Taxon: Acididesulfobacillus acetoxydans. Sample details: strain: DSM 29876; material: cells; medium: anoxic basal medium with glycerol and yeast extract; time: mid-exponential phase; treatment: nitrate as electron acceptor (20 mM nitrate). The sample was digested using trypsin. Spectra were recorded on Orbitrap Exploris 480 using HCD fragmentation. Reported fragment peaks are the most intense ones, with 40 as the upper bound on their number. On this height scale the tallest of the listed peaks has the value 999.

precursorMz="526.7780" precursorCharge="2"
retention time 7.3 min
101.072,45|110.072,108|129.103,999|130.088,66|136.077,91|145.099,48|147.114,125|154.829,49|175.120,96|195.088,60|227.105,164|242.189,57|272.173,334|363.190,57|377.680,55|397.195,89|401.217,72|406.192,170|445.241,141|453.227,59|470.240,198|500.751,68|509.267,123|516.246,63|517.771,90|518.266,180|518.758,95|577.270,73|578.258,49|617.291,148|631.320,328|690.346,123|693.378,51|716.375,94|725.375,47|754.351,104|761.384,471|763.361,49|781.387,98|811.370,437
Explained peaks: y7 811.370, y2 272.173, y8^2 470.240, parent-17^2 518.266, y7^2 406.192, y5 617.291, immonium H 110.072, y6 754.351, b7 781.387, y1 175.120, parent-18^2 517.771, y3 401.217, y4 516.246, b2 242.189, y6^2 377.680
Match: LKGHTDEPR
P(correct): 0.99
Mods: none
Molecular formula: C44H73N15O15
Mass error: +0.4 ppm
Intensity explained: 38%
Backbone bonds with an ion: 8 of 8
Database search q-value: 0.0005
Protein match: DNA-directed RNA polymerase subunit alpha (rpoA, A0A8S0W1Z5)
Residues: 87-95
Precursor neutral mass: 1051.541 Da